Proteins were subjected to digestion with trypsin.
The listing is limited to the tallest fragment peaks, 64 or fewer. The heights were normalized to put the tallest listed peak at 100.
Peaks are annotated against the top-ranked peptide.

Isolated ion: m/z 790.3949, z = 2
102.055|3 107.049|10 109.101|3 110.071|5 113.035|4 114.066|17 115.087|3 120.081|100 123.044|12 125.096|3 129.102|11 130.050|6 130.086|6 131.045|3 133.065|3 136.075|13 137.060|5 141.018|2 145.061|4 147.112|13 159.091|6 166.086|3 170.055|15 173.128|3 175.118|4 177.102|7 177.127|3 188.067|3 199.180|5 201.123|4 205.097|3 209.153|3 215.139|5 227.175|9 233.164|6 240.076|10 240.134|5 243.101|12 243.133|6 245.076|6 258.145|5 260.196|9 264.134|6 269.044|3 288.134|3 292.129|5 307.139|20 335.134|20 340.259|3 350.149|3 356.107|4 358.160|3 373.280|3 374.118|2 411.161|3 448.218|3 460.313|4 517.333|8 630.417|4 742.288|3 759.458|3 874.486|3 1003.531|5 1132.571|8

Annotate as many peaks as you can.
E immonium 102.06
F immonium 120.08
y1-H2O 129.10
y1-NH3 130.09
b1 131.05
internal GS 145.06
y1 147.11
b2-H2O 170.06
internal SI-CO 173.13
internal GF-CO 177.10
b2 188.07
internal IL-CO 199.18
internal SI 201.12
internal GF 205.10
internal IE-CO 215.14
internal IL 227.18
internal LGS-H2O 240.13
internal IE 243.13
internal ED 245.08
internal LGS 258.15
y2 260.20
a3 307.14
b3 335.13
internal EED-H2O 356.11
internal DEL 358.16
y3 373.28
internal EED 374.12
b4 448.22
y4 460.31
y5 517.33
y6 630.42
y7 759.46
y8 874.49
y9 1003.53
y10 1132.57

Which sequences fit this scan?
- [+43.0058]-SGFIEEDELGSILK (prob. 90%)